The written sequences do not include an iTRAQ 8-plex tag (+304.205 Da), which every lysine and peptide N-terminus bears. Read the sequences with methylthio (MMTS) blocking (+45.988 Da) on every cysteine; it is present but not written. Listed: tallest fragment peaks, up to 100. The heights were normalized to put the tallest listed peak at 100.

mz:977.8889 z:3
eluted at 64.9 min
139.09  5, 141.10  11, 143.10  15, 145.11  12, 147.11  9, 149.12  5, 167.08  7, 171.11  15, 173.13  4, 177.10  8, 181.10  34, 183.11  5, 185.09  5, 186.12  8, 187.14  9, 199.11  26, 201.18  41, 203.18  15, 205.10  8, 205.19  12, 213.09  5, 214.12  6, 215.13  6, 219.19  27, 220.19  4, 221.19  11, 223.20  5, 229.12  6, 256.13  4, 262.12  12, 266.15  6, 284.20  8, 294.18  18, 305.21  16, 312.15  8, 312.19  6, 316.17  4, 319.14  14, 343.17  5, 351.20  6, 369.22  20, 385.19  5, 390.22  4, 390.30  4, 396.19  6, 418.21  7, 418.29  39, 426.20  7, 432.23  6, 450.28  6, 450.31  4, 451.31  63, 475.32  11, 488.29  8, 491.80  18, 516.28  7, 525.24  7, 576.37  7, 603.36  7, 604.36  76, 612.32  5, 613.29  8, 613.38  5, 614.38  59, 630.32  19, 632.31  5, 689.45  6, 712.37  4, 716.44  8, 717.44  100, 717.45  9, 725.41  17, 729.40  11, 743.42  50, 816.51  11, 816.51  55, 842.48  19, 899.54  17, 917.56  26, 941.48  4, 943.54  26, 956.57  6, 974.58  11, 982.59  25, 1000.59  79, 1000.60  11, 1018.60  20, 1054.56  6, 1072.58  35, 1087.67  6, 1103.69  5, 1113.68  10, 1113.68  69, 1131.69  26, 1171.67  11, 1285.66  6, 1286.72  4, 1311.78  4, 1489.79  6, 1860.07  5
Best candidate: LGEIVTTIPTIGFNVETVEYK, probability 99%
Chemical formula: C121[13C]14H219N29[15N]2O40
Bond coverage: 15 of 20
Matched peaks:
b4: 717.44
b3: 604.36
b8-H2O: 1113.68
y1: 451.31
y2: 614.38
b5: 816.51
y3: 743.42
b1: 418.29
y6: 1072.58
internal PT-H2O: 181.10
b8: 1131.69
y5: 943.54
internal PT: 199.11
b6: 917.56
b7: 1018.60
internal PTIGFN: 630.32
y4: 842.48
internal TIP-H2O: 294.18
b6-H2O: 899.54
y3-H2O: 725.41
whole tag: 305.21
internal GFN: 319.14
internal FN: 262.12
b7-H2O: 1000.60
b2: 475.32
internal GF-CO: 177.10
internal GF: 205.10
internal NV-CO: 186.12
a3: 576.37
internal VE: 229.12
internal TIP: 312.19
y10: 1489.79
y6-H2O: 1054.56
internal NV: 214.12
b15: 1860.07
a8: 1103.69
a1: 390.30
b10-H2O: 1311.78

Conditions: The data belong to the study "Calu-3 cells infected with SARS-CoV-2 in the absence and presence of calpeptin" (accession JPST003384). Species: Homo sapiens. Conditions of this sample: strain: Calu-3; material: cells. The protease used was trypsin. The measurements were made on TripleTOF 5600.